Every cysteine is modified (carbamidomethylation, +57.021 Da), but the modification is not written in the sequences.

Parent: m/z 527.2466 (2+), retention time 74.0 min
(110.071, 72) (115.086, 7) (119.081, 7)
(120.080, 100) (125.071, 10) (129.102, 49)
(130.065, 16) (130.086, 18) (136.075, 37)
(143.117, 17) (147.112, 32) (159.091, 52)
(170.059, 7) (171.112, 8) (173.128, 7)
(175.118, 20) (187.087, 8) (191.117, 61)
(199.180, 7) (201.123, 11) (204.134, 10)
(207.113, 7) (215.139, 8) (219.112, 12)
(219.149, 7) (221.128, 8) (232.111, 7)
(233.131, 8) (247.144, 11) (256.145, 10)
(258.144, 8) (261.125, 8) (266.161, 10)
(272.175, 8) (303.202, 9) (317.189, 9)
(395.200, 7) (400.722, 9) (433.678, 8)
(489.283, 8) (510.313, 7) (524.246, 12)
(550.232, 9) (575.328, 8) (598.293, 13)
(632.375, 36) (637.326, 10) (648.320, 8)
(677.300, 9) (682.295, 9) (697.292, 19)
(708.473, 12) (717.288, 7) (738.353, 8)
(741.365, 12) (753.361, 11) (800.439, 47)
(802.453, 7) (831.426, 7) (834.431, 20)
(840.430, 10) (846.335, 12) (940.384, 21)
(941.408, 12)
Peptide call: LGWFDCQK
ID confidence: strong
Mods: only the fixed ones; Monoisotopic mass: 1052.4750 Da; Error: +3.5 ppm; Observed mass: 1052.479 Da; Residues whose order the peaks leave open: D5-Q7
Assignments: imm(F) at 120.080, y1-H2O at 129.102, y1-NH3 at 130.086, a2 at 143.117, y1 at 147.112, imm(W) at 159.091, b2 at 171.112, y2-NH3 at 258.144, y6-NH3(2+) at 433.678, y4 at 550.232, y5 at 697.292, y7 at 940.384
Probably co-isolated: RDDGSWEVIEGYR, charge 3, m/z 527.91; its peaks: y1 at 175.118, y3 at 395.200, y4 at 524.246, y5 at 637.326, b6 at 717.288, b7 at 846.335

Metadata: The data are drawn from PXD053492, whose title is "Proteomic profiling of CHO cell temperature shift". The sample was prepared from Cricetulus griseus. Recorded for this sample: strain: CHO-K1 (monoclonal antibody producing); material: cells; medium: SFM-II; treatment: temperature shift to 31 °C. Proteins were proteolysed with trypsin. For these measurements the instrument was Orbitrap Eclipse and fragmentation was done by HCD.